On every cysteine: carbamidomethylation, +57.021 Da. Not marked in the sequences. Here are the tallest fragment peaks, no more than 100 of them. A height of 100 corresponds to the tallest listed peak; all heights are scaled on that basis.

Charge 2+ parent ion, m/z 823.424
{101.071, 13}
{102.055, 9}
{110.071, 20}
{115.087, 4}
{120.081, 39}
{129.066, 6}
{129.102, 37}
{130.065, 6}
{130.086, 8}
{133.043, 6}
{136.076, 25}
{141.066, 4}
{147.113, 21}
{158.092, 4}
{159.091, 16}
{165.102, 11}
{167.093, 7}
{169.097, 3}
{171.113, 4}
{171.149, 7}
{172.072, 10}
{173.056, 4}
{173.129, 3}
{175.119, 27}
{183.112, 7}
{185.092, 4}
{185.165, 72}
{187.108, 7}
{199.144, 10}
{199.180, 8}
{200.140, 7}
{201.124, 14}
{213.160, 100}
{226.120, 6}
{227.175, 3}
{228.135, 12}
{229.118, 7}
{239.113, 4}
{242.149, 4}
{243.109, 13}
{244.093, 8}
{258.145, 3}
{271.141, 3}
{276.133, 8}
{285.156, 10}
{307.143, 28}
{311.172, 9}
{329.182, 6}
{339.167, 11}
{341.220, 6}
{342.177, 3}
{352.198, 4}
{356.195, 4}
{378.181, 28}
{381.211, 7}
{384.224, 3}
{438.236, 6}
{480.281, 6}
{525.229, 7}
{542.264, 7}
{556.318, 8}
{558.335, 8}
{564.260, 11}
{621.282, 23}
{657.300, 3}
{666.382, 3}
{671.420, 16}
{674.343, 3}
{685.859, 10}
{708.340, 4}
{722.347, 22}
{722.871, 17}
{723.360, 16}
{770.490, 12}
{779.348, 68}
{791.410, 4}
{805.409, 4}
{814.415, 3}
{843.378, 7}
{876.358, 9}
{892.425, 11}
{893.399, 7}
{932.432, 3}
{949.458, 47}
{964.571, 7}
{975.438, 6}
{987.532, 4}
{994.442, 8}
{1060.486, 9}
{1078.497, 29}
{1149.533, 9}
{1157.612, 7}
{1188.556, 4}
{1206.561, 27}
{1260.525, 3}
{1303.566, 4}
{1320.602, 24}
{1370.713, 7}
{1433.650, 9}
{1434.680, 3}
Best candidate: VLINGAEGIGTGWACK (99%)
Formula: C72H116N20O22S
Monoisotopic mass: 1644.8294 Da
Backbone bonds with an ion: 13 of 15
From protein: DNA topoisomerase 2-beta (TOP2B, Q02880)
Protein positions: 869-884
Species: Homo sapiens
Neutral mass: 1644.833 Da
Order taken from the database: V1-L2, G10-T11
Peak assignments:
101.071  internal GA-CO
102.055  immonium E
129.066  internal GA
129.102  y(1)-H2O
130.086  y(1)-NH3
133.043  immonium C(cam)
147.113  y(1)
159.091  immonium W
171.113  internal GI
172.072  internal NG
185.165  a(2)
199.180  internal LI-CO
200.140  internal IN-CO
213.160  b(2)
227.175  internal LI
228.135  internal IN
243.109  internal NGA
285.156  internal ING
307.143  y(2)
329.182  internal GIGT
341.220  internal LIN
356.195  internal INGA
378.181  y(3)
480.281  b(5)-NH3
564.260  y(4)
621.282  y(5)
708.340  y(14)-H2O++
779.348  y(7)
814.415  precursor-H2O++
892.425  y(8)
932.432  y(9)-NH3
949.458  y(9)
1060.486  y(10)-H2O
1078.497  y(10)
1149.533  y(11)
1188.556  y(12)-H2O
1206.561  y(12)
1303.566  y(13)-NH3
1320.602  y(13)

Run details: The sample material stems from Homo sapiens. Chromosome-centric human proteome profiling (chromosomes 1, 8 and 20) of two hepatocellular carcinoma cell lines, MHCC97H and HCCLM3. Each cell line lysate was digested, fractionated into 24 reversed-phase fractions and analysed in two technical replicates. Experimental condition: run type: fraction series; strain: HCCLM3; material: cells; health: hepatocellular carcinoma; method: Q Exactive, data-dependent LC-MS/MS. Note that fragmentation was by HCD.